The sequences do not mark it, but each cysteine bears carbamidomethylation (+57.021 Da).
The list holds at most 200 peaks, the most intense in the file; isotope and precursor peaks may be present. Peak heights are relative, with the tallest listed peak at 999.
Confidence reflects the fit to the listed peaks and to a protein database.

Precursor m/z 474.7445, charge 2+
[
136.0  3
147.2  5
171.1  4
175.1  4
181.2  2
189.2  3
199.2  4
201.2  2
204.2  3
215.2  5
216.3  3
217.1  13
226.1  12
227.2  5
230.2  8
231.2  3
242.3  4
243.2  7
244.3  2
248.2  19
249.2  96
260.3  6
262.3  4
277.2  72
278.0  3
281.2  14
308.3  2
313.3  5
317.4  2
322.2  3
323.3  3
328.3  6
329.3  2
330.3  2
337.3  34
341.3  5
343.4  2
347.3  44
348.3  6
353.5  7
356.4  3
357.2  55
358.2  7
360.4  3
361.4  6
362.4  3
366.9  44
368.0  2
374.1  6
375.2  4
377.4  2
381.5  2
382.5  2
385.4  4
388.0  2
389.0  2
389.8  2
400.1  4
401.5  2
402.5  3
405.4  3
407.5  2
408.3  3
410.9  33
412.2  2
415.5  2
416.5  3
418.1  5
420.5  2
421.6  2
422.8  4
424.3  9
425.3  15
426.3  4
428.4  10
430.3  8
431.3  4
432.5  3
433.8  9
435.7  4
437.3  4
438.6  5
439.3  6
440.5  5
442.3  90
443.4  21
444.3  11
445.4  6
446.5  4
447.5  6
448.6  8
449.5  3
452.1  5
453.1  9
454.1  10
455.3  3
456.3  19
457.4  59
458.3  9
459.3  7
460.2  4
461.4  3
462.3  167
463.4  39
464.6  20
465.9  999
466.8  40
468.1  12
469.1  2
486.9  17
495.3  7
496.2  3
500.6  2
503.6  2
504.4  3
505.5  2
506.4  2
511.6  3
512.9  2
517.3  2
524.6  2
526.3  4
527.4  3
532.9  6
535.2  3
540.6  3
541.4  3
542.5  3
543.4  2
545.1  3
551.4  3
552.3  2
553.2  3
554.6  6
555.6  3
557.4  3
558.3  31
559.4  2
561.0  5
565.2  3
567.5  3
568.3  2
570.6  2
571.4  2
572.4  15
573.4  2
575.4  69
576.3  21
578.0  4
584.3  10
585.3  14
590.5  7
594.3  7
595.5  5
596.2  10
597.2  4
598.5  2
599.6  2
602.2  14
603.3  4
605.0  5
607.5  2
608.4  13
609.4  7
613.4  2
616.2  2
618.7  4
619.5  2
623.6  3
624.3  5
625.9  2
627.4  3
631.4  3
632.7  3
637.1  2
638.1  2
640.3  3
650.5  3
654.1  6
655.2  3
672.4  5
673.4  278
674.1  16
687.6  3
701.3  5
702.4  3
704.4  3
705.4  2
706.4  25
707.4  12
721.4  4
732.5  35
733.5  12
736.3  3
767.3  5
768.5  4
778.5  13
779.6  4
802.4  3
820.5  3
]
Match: QNMIDSLK, almost certain, 99%
Formula: C39H69N11O14S | Calculated mass: 947.4746 Da | Share of listed intensity explained: 48% | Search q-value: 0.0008 | Stretches of unproven order: S6-K8
Labelled peaks:
- y3+, 347.3
- b3-NH3+, 357.2
- b3-NH3+ M+1, 358.2
- y7++, 410.9
- y4+, 462.3
- y4+ M+1, 463.4
- precursor-H2O++, 465.9
- y5-NH3+, 558.3
- y5-NH3+ M+1, 559.4
- y5+, 575.4
- y5+ M+1, 576.3
- y6+, 706.4
- y6+ M+1, 707.4

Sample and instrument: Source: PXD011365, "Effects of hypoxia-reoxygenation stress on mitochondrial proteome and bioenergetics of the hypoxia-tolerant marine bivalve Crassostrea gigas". The sample was taken from Magallana gigas. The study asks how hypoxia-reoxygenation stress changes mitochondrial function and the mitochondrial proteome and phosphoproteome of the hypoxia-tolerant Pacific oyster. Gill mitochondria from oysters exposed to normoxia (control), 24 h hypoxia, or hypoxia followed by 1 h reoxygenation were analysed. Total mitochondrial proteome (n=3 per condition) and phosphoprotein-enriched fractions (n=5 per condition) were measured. Conditions of this sample: material: gill mitochondria; extract: phosphoprotein-enriched mitochondrial proteins. Proteins were proteolysed with trypsin. The fragment scans are low resolution (about ±0.5 m/z).